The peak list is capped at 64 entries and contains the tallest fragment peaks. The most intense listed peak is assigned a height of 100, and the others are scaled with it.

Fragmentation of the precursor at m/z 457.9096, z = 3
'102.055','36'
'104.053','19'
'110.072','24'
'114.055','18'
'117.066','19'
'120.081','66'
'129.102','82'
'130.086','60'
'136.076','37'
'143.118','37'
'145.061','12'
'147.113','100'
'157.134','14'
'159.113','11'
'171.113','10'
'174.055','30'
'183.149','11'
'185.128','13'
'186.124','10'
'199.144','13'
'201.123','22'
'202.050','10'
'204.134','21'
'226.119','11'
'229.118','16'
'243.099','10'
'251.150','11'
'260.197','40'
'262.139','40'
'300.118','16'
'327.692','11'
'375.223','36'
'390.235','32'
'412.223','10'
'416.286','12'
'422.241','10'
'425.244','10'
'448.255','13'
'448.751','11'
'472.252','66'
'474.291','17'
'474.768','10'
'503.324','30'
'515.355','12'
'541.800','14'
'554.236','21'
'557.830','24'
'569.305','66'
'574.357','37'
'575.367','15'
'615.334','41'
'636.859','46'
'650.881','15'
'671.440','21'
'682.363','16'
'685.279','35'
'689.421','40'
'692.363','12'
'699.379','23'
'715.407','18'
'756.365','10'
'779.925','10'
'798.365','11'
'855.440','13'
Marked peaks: 147.113 [y1 +K]; 390.235 [y4 +GSV]; 503.324 [y5 +L]; 574.357 [y6 +A]; 251.150 [b2 +IH]; 226.119 [b4(2+) +EA]; 554.236 [b5 +C]; 685.279 [b6 +M]; 798.365 [b7 +L]; 129.102 [y1-H2O]; 130.086 [y1-NH3]; 102.055 [Imm-E]; 104.053 [Imm-M]; 110.072 [Imm-H]
Call: IHEACMLALGSVK
Probability: 0.99
Molecular formula: C59H102N16O17S2
Matched intensity: 32%
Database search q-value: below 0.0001
Residues the ladder does not order: I1-H2, E3-A4, G10-V12

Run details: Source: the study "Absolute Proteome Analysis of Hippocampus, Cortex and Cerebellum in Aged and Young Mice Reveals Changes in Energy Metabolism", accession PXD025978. This sample is of Mus musculus origin. Enzymatic digestion was performed using trypsin. The mass spectrometer used was Q Exactive HF, with HCD as the fragmentation method.